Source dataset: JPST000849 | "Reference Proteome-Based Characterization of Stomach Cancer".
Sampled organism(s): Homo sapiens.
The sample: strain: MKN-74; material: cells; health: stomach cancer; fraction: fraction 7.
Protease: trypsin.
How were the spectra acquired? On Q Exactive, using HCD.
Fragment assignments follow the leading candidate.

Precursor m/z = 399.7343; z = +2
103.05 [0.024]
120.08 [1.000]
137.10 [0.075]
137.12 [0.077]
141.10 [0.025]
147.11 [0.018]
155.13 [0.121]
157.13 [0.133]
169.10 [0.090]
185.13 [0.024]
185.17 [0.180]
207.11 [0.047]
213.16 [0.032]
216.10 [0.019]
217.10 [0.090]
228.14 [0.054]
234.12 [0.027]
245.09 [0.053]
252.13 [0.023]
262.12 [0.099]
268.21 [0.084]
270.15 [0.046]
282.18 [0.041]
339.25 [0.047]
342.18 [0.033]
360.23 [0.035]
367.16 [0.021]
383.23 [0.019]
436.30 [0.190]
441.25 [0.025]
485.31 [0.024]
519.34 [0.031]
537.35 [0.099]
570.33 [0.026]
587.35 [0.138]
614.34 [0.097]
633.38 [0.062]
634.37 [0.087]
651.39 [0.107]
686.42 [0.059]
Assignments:
immonium F 120.08
y1-H2O 137.12
internal PA-CO 141.10
y1 155.13
internal AL-CO 157.13
internal PA 169.10
internal AL 185.13
internal NT 216.10
a2 234.12
b2-NH3 245.09
internal TPA-H2O 252.13
b2 262.12
y2 268.21
internal TPA 270.15
internal PAL 282.18
y3 339.25
internal TPAL 383.23
y4 436.30
y5-H2O 519.34
y5 537.35
y6-H2O 633.38
y6-NH3 634.37
y6 651.39
Assignment: FNTPALK[Label:13C(6)15N(2)] - 99%
Modified residues: a heavy SILAC label on K7
Elemental formula: C31[13C]6H59N7[15N]2O10
Theoretical neutral mass: 797.4527 Da
Error: +1.7 ppm
Backbone bonds with an ion: 6 of 6
Precursor neutral mass: 797.454 Da
Order not fixed by the main ion series: none